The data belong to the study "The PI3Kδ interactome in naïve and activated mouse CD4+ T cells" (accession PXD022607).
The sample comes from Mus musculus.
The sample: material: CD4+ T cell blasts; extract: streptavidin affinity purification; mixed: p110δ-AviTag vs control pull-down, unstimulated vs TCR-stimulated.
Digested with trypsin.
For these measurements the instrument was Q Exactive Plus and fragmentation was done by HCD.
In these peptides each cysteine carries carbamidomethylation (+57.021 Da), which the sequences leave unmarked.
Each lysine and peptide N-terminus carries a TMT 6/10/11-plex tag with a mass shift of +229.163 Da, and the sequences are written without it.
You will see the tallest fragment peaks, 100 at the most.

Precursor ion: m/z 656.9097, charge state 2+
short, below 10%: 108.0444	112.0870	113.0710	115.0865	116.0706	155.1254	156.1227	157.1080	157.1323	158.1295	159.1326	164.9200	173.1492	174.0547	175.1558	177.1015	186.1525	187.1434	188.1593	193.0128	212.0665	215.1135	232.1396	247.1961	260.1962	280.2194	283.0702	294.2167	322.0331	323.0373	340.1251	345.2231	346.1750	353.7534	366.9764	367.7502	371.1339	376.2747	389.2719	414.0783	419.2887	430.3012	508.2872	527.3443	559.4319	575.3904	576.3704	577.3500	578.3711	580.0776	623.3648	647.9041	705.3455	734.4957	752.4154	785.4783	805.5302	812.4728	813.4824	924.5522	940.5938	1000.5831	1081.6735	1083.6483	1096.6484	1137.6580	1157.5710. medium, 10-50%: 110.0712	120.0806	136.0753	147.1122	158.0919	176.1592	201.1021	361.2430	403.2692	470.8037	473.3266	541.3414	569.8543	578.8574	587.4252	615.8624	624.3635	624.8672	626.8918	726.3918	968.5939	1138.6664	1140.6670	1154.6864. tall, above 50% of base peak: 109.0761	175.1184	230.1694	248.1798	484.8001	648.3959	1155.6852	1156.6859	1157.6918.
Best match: KFAYLGR (secure)
Elemental formula: C57[13C]8H103N13[15N]2O13; Theoretical neutral mass: 1311.8069 Da; Precursor mass error: -1.6 ppm; Intensity explained: 33%; Observed mass: 1311.805 Da; Residues the ladder does not order: none
What each peak is: 230.17 intact tag, 175.12 y1, 648.40 p-NH3++, 484.80 b4++, 541.34 b5++, 136.08 immonium Y, 587.43 b1, 569.85 b6++, 158.09 y1-NH3, 726.39 y6, 120.08 immonium F, 968.59 b4, 112.09 immonium R-NH3, 232.14 y2, 805.53 b3, 157.11 y1-H2O, 215.11 y2-NH3, 559.43 a1, 345.22 y3, 1081.67 b5, 647.90 p-H2O++, 734.50 b2, 940.59 a4, 508.29 y4